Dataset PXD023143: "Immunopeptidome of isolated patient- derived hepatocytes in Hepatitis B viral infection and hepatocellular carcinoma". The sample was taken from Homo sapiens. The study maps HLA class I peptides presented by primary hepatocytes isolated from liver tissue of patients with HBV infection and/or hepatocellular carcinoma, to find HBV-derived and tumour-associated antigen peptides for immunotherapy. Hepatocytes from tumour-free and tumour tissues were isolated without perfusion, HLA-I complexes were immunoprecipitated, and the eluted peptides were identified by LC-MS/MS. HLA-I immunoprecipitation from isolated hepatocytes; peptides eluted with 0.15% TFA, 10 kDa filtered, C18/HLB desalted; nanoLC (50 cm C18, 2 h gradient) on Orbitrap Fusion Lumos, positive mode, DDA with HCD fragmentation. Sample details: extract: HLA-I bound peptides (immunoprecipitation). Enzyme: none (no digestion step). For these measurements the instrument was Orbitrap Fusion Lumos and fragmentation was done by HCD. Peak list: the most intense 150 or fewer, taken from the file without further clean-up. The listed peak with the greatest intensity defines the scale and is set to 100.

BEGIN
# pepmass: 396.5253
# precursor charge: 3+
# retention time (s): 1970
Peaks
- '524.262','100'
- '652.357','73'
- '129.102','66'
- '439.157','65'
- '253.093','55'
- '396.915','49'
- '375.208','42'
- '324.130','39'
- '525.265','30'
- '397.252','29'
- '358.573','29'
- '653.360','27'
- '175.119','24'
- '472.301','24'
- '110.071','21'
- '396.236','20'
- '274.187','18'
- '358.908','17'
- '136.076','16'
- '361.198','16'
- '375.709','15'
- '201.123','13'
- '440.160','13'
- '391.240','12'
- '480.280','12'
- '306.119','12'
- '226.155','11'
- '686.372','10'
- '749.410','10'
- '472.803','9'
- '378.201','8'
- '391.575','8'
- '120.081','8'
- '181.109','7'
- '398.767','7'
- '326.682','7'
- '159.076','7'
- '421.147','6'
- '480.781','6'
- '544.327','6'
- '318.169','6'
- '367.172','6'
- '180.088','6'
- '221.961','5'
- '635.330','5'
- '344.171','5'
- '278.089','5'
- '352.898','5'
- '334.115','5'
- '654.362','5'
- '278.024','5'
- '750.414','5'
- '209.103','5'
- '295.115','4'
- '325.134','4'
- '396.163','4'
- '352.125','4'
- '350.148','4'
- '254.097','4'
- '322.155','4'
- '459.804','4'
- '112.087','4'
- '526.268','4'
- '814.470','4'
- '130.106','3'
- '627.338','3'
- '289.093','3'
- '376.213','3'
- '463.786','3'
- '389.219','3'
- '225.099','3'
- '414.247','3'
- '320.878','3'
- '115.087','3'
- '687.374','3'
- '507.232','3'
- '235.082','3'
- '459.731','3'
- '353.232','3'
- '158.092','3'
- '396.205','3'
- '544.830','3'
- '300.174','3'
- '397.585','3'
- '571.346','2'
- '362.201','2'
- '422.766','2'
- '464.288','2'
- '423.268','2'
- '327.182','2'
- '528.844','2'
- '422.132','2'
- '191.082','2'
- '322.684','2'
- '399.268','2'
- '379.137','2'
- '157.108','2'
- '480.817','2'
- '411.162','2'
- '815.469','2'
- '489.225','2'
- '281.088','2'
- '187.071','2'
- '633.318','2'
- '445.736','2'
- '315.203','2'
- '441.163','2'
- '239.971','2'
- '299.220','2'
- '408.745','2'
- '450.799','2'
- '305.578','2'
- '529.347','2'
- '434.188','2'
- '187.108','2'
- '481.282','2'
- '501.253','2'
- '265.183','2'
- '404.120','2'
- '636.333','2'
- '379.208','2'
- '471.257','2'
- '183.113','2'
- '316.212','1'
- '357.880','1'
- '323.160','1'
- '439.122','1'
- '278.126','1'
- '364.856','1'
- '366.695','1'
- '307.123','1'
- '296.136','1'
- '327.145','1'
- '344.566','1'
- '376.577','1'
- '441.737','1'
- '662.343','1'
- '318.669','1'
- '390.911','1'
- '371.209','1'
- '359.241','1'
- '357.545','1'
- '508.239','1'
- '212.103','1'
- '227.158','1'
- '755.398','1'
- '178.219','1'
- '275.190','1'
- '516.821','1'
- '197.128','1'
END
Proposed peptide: DAHDPKYWR
Conf.: 99%
PTMs: none; Calculated monoisotopic mass: 1186.5520 Da; Error: +1.8 ppm; Explained intensity: 56%; Bond coverage: 7 of 8; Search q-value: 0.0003; Organism: Homo sapiens; Neutral mass: 1186.554 Da
Peak identities: y1 = 175.119 | y2 = 361.198 | y3 = 524.262 | y4 = 652.357 | y4(2+) = 326.682 | y5 = 749.410 | y5(2+) = 375.208 | y7(2+) = 501.253 | b2 = 187.071 | b3 = 324.130 | b4 = 439.157 | b8(2+) = 507.232 | y1-H2O = 157.108 | y1-NH3 = 158.092 | y2-NH3 = 344.171 | y4-NH3 = 635.330 | y4-NH3(2+) = 318.169 | y5-NH3(2+) = 366.695 | b3-H2O = 306.119 | b4-H2O = 421.147 | a2 = 159.076 | a3 = 296.136 | a4 = 411.162 | int AH-CO = 181.109 | int AH = 209.103 | int HD-CO = 225.099 | int PK = 226.155 | int HD = 253.093 | int YW-CO = 322.155 | int YW = 350.148 | int PKY = 389.219 | imm(H) = 110.071 | imm(R-NH3) = 112.087 | imm(Y) = 136.076 | int PK+i = 227.158 | int HD+i = 254.097 | b3-H2O+i = 307.123 | y4-NH3(2+)+i = 318.669 | int YW-CO+i = 323.160 | b3+i = 325.134 | y4(2+)+i = 327.182 | y2+i = 362.201 | y5(2+)+i = 375.709 | y5(2+)+2i = 376.213 | b4+i = 440.160 | b4+2i = 441.163 | y3+i = 525.265 | y3+2i = 526.268 | y4-NH3+i = 636.333 | y4+i = 653.360 | y4+2i = 654.362 | y5+i = 750.414